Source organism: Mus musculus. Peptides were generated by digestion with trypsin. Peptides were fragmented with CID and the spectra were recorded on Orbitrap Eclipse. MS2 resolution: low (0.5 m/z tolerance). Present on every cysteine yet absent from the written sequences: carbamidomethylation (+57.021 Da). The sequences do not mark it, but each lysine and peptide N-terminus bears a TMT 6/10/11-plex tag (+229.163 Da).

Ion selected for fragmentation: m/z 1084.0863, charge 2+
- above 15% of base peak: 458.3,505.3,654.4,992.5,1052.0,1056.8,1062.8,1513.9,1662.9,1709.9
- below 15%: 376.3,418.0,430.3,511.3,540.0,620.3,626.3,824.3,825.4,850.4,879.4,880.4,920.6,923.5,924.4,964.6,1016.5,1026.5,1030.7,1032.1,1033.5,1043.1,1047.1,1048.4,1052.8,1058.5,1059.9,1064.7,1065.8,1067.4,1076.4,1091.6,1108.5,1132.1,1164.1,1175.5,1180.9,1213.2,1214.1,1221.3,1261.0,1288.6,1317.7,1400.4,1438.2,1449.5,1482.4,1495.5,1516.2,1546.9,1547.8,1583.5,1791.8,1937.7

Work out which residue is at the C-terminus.
Residue: lysine (K).

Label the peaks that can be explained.
y11 at 1513.9, b4 at 654.4, y13 at 1709.9, y2 at 505.3, b7 at 992.5, b13 at 1662.9, b2 at 458.3, a4 at 626.3, y8 at 1175.5, y5 at 850.4, b8 at 1091.6, y7-18 at 1058.5, b6 at 879.4, y7 at 1076.4, y1 at 376.3, a2 at 430.3, b12 at 1547.8, y9 at 1288.6, y3 at 620.3, a7 at 964.6, b10 at 1317.7, b14 at 1791.8, b6+i at 880.4

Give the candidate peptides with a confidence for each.
  PMPVPQLVPETEDEK | 99%

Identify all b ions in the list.
b2, b4, b6, b7, b8, b10, b12, b13 and b14.

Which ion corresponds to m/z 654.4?
m/z 654.4 is identified as b4, representing the first 4 residues (PMPV), charge 1+.

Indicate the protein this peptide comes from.
Cytosolic acyl coenzyme A thioester hydrolase (Acot7, Q91V12), residues 342 to 356.